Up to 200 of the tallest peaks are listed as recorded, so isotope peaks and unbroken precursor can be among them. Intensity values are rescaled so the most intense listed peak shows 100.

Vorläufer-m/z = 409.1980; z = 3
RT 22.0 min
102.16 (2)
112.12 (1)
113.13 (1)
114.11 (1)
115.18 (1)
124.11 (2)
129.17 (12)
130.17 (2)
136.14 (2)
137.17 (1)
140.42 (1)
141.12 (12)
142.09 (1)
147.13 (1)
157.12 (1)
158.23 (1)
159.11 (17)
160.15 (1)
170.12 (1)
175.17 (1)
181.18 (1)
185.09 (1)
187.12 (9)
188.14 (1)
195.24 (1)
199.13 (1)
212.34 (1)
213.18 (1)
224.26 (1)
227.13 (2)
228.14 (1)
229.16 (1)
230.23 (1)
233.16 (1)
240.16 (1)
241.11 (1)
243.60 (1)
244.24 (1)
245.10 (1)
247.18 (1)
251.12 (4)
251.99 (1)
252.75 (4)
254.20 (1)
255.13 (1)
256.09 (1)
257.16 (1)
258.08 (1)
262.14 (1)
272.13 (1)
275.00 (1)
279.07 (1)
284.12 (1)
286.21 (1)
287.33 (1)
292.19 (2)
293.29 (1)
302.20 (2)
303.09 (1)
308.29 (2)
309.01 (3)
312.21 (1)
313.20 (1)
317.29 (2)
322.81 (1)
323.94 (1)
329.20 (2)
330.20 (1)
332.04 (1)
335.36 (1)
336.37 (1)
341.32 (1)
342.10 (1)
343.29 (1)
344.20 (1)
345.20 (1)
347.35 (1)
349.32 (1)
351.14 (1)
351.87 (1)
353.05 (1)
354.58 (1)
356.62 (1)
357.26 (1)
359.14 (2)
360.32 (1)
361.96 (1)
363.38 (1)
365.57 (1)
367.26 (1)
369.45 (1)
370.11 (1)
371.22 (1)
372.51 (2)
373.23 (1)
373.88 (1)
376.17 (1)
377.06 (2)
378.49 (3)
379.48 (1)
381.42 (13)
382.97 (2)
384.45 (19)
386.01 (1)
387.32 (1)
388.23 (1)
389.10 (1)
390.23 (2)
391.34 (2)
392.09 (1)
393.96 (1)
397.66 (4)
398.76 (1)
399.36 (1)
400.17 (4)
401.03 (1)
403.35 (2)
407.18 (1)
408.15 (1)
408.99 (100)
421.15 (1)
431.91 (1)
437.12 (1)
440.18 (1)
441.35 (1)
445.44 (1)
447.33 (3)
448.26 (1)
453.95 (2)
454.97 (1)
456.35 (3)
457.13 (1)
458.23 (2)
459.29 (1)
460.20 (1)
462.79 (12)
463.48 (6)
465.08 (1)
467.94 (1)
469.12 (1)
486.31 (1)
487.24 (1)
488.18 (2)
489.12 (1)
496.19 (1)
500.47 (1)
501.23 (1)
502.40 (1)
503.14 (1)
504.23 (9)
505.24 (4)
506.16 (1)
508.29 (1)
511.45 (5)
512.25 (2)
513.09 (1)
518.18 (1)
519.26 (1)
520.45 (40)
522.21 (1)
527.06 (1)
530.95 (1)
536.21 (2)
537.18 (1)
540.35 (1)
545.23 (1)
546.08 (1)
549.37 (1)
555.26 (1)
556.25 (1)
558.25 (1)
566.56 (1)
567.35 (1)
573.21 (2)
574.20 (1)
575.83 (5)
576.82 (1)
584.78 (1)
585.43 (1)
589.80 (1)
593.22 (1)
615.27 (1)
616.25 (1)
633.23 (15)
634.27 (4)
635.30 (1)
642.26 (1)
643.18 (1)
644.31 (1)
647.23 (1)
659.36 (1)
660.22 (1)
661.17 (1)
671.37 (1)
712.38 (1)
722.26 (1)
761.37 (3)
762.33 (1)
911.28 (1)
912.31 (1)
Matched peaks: 447.33 y4, 504.23 y5 +G, 252.75 y5^2, 633.23 y6 +E, 317.29 y6^2, 761.37 y7 +K, 381.42 y7^2, 520.45 y9^2 +DY, 187.12 b2 +GE, 302.20 b3 +D, 129.17 y1-18, 511.45 y9-18^2, 575.83 y10-18^2, 159.11 a2, 136.14 Y immonium, 448.26 y4 isotope, 505.24 y5 isotope, 634.27 y6 isotope, 762.33 y7 isotope
Best hit: GEDYKEGGSRK
ID confidence: 99%
Next best: none found
Mods: none | Elemental formula: C50H80N16O20 | Theoretical neutral mass: 1224.5735 Da | Backbone bonds with an ion: 6 of 10 | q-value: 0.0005 | Observed mass: 1224.572 Da | Order taken from the database: G1-E2, G8-K11

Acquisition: The proteins were cleaved with trypsin. MS/MS fragmentation: HCD. Expect fragment mass errors of up to 0.5 m/z.